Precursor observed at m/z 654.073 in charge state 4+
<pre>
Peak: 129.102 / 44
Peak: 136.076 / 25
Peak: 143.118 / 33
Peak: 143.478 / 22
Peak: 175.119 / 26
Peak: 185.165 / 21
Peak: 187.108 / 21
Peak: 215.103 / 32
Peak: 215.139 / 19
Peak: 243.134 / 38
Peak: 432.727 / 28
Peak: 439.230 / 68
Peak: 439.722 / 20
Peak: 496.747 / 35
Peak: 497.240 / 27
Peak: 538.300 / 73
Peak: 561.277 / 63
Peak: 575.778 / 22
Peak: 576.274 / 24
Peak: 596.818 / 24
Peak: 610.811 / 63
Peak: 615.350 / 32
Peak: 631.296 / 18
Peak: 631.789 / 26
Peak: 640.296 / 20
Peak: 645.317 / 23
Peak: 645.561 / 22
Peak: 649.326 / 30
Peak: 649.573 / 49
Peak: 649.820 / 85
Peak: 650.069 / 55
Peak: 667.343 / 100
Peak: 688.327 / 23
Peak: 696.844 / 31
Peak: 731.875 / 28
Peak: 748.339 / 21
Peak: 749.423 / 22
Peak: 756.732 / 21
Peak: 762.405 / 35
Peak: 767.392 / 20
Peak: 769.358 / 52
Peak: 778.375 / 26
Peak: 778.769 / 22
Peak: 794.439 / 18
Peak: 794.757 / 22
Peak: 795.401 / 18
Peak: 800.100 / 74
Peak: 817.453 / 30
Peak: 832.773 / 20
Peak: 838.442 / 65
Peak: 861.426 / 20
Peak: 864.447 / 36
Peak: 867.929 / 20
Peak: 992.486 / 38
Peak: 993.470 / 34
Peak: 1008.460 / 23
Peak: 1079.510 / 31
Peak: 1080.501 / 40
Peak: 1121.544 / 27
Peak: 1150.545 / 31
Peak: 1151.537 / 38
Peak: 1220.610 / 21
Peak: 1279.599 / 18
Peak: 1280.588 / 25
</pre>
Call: SKKYELDQEVIEASN(-17.03)TQEVTYR
Certainty: 0.50
Next best: SKKYELDQEVIEASNTQ(-17.03)EVTYR 0.20
Positional isomers that this scan does not fully resolve.
Observed mass: 2612.263 Da
Ion assignments for the first candidate:
667.343,y5
649.820,precursor-NH3++++
538.300,y4
439.230,y3
610.811,b10++
561.277,b9++
650.069,precursor-NH3++++ iso1
649.573,precursor-H2O++++
1080.501,y9
243.134,internal EL
1151.537,y10
864.447,b7
496.747,b8++
993.470,y8
1079.510,b19-NH3++
649.326,y5-H2O
432.727,b7++
731.875,b12++
497.240,y8++
1121.544,b9
631.789,y11-H2O++
175.119,y1
778.375,y6-NH3
1280.588,y11
136.076,imm(Y)
576.274,y10++
688.327,y12-H2O++
749.423,b6
1220.610,b10
767.392,b13++
439.722,y7-H2O++
215.139,internal EL-CO
795.401,y6

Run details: Source organism: Caenorhabditis elegans. The sample: treatment: BS3 cross-linking; dose: 0.5 mM BS3; extract: in-gel trypsin digest of cross-linked bands. Digested with trypsin. Tandem mass spectra were obtained on Orbitrap Ascend.